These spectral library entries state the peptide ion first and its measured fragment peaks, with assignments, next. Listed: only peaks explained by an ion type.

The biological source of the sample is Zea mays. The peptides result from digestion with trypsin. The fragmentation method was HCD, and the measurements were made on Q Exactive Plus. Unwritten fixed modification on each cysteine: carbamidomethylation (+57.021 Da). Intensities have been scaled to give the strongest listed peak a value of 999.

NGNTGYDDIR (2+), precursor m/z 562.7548
(112.087 98) = Imm-R-NH3
(129.114 58) = Imm-R
(136.076 371) = Imm-Y
(158.093 173) = y1-NH3
(172.072 167) = b2
(175.120 605) = y1
(271.177 71) = y2-NH3
(288.204 479) = y2
(403.232 88) = y3
(505.731 160) = y9^2
(518.258 115) = y4
(554.238 999) = prec-NH3^2
(681.326 147) = y5
(738.350 320) = y6
(820.266 48) = b8-NH3
(839.396 166) = y7
Confidence in the match: firm

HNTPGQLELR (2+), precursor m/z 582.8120
(101.072 18) = Imm-Q
(102.056 38) = Imm-E
(110.072 999) = Imm-H
(112.088 20) = Imm-R-NH3
(127.087 17) = PG-CO internal
(155.082 25) = PG internal
(158.093 26) = y1-NH3
(171.114 16) = TP-CO internal
(175.120 158) = y1
(188.104 23) = NT-CO internal
(199.109 18) = TP internal
(215.140 26) = LE-CO internal
(216.098 61) = NT internal
(224.116 44) = a2
(234.099 28) = b2-H2O
(235.084 122) = b2-NH3
(243.136 22) = LE internal
(252.110 567) = b2
(271.178 17) = y2-NH3
(283.142 32) = PGQ internal
(288.204 177) = y2
(353.158 136) = b3
(406.737 44) = y7^2
(417.248 22) = y3
(505.278 18) = y9-H2O^2
(525.269 25) = PGQLE internal
(530.332 22) = y4
(573.805 62) = prec-H2O^2
(574.304 102) = prec-NH3^2
(635.293 15) = b6
(658.386 20) = y5
(715.413 64) = y6
(748.380 18) = b7
(795.443 35) = y7-NH3
(812.466 616) = y7
(877.428 24) = b8
(895.505 81) = y8-H2O
(913.514 324) = y8
(1009.548 32) = y9-H2O
(1010.531 61) = y9-NH3
(1027.558 388) = y9
Confidence in the match: firm

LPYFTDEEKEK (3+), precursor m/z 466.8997
(102.056 298) = Imm-E
(120.081 816) = Imm-F
(129.103 999) = y1-H2O
(130.087 427) = y1-NH3
(136.076 987) = Imm-Y
(147.113 605) = y1
(183.151 291) = a2
(211.144 184) = b2
(258.146 358) = y2-H2O
(276.156 91) = y2
(322.667 186) = y5-H2O^2
(364.152 79) = FTD internal
(369.183 70) = EEK-H2O internal
(387.188 162) = EEK internal
(404.249 199) = y3
(408.189 94) = PYF internal
(429.204 200) = y10^3
(439.709 93) = y7^2
(513.241 178) = y8^2
(515.284 81) = y4-H2O
(533.291 173) = y4
(594.776 106) = y9^2
(595.280 147) = y9^2 M+1
(643.306 84) = y10^2
(662.338 160) = y5
(663.332 71) = y5 M+1
(777.361 240) = y6
(878.411 490) = y7
(1008.473 73) = y8-NH3
(1025.483 427) = y8
(1026.474 186) = y8 M+1
(1188.529 134) = y9
Confidence in the match: firm

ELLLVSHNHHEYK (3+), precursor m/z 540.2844
(102.056 298) = a1
(110.072 699) = Imm-H
(129.103 999) = y1-H2O
(130.087 282) = y1-NH3
(136.076 504) = Imm-Y
(147.113 399) = y1
(199.181 296) = LL-CO internal
(215.140 933) = a2
(225.099 165) = SH internal
(225.125 116) = b2-H2O
(227.177 279) = LL internal
(243.135 331) = b2
(267.110 97) = HE internal
(310.178 463) = y2
(338.208 205) = b3-H2O
(439.220 71) = y3
(482.723 187) = y7^2
(517.235 91) = y8-H2O^2
(517.733 117) = y8-NH3^2
(526.240 438) = y8^2
(566.770 115) = y9-H2O^2
(567.267 160) = y9-NH3^2
(575.776 505) = y9^2
(576.278 534) = y4
(623.316 111) = y10-H2O^2
(623.810 133) = y10-NH3^2
(632.319 376) = y10^2
(688.864 178) = y11^2
(713.344 174) = y5
(827.382 179) = y6
(964.435 73) = y7
(1051.479 184) = y8
(1150.543 69) = y9
Confidence in the match: firm